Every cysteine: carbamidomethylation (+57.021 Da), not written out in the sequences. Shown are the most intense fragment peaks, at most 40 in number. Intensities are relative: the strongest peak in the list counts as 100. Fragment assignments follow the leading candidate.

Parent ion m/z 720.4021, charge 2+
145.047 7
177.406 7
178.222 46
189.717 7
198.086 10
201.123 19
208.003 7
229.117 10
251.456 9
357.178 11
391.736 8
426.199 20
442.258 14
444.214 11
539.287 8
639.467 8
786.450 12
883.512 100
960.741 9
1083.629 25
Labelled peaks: y6 786.450 | y7 883.512 | y7 2+ 442.258 | y9 1083.629 | b2 229.117 | b3 357.178 | b4 444.214 | b4-H2O 426.199 | b5-H2O 539.287 | a2 201.123
Candidate: DIQSLPQK(gg)AAVR
Estimated confidence: 0.90
Elemental formula: C61H106N20O20
Share of listed intensity explained: 66%
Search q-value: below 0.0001
Protein: EH domain-containing protein 4 (EHD4, Q9H223)
Observed mass: 1438.790 Da
Residues whose order the peaks leave open: D1-I2, Q7-R12

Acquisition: organism=Homo sapiens. Conditions of this sample: strain: HEK293T; material: cells; genotype: mysterin wild type overexpression; extract: K-ε-GG ubiquitin remnant peptide enrichment. Proteins were digested with trypsin. Note that the data were acquired on Orbitrap Fusion Lumos with HCD fragmentation.